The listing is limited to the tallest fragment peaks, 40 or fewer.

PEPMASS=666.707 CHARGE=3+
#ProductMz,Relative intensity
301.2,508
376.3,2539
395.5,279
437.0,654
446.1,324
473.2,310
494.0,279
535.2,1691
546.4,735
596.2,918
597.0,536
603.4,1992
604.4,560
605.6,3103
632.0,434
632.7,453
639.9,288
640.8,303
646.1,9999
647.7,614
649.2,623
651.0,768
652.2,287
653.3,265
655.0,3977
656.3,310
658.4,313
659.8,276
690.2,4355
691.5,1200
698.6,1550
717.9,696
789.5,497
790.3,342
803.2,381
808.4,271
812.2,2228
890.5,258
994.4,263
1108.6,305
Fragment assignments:
y1 +K[TMT6plex] 376.3
y2 +K[Acetyl] 546.4
y3 +G 603.4
y5 +VS 789.5
y5 2+ 395.5
y6 +T 890.5
b1 +[TMT6plex]-A 301.2
b6 808.4
b7 +W 994.4
b8 +N 1108.6
b9 2+ +T 605.6
b10 2+ +V 655.0
b11 2+ +S 698.6
b13 2+ +GK[Acetyl] 812.2
b10-H2O 2+ 646.1
b12-H2O 2+ 717.9
y8 2+ or b9-H2O 2+ 596.2
y3 isotope 604.4
Sequence: [TMT6plex]-APPPESWNTVSGK[Acetyl]K[TMT6plex]
Chance of being right: 99%
Other possibilities: none
Modified residues: a TMT 6/10/11-plex tag on the N-terminus, acetylation on K13 and a TMT 6/10/11-plex tag on K14 | Calculated mass: 1997.0988 Da | Explained intensity: 67% | Cleavages seen: 9 of 13 | Protein: OTU domain-containing protein 4 (OTUD4, Q01804) | Residues: 331-344 | Protein's organism: Homo sapiens | Precursor neutral mass: 1997.099 Da

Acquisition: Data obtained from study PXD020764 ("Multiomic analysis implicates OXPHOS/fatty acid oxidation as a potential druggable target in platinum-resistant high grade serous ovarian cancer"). Taxonomy: Homo sapiens. Experimental condition: material: cells; health: high grade serous ovarian cancer; extract: acetyl-lysine peptide enrichment (acetylome); multiplexed conditions: cell line pairs (platinum-sensitive and resistant), carboplatin 8 h, 24 h or vehicle, plus bridge channel. The proteins were cleaved with trypsin. Measured on Orbitrap Fusion (CID). Fragment m/z values are accurate only to about 0.5.